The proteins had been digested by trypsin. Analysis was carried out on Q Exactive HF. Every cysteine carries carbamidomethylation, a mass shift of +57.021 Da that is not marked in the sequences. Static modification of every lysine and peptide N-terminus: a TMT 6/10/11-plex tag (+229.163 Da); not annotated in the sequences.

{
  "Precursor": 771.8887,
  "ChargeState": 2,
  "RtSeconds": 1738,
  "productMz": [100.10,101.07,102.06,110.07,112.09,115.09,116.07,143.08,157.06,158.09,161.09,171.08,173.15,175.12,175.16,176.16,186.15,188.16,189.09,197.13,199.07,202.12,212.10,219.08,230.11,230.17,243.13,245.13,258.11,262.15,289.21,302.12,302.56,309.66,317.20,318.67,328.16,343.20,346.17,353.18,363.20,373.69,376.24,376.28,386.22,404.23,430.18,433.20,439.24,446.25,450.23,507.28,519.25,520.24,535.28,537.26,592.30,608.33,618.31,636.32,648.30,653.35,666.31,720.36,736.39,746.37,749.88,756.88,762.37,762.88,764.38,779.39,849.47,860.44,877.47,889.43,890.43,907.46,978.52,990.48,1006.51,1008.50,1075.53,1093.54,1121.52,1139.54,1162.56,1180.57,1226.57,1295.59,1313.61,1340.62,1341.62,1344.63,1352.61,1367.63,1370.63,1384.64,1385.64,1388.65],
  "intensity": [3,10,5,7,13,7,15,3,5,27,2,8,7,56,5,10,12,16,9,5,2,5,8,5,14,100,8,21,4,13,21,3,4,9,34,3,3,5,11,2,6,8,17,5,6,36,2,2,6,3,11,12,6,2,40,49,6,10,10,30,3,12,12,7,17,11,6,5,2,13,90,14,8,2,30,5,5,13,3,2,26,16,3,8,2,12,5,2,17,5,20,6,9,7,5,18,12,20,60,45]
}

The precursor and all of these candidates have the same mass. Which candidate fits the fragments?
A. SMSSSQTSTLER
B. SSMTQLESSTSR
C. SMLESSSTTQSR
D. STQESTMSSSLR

Best fit: B

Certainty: very high
Labelled peaks: 230.17 intact tag, 764.38 b5, 175.12 y1, 537.26 y5, 535.28 b3, 404.23 b2, 317.20 b1, 636.32 b4, 877.47 b6, 158.09 y1-NH3, 1006.51 b7, 289.21 a1, 245.13 y2-NH3, 736.39 a5, 376.24 a2, 1226.57 y11, 1008.50 y9, 779.39 y7, 230.11 int TQ, 907.46 y8, 262.15 y2, 112.09 imm(R-NH3), 762.88 precursor-H2O^2, 507.28 a3, 1139.54 y10, 666.31 y6, 346.17 y3-NH3, 746.37 b5-H2O, 450.23 y4, 608.33 a4, 101.07 imm(Q), 618.31 b4-H2O, 189.09 int ST, 243.13 int LE, 212.10 int TQ-H2O, 171.08 int ST-H2O, 849.47 a6, 1093.54 b8, 386.22 b2-H2O, 363.20 y3, 519.25 y5-H2O, 102.06 imm(E), 1162.56 b9-H2O, 202.12 int TQ-CO, 890.43 y8-NH3, 219.08 int SM, 343.20 int TQL, 889.43 y8-H2O, 648.30 y6-H2O, 1075.53 b8-H2O, 978.52 a7, 520.24 y5-NH3, 990.48 y9-H2O, 433.20 y4-NH3, 161.09 int ST-CO, 762.37 y7-NH3, 1180.57 b9, 860.44 b6-NH3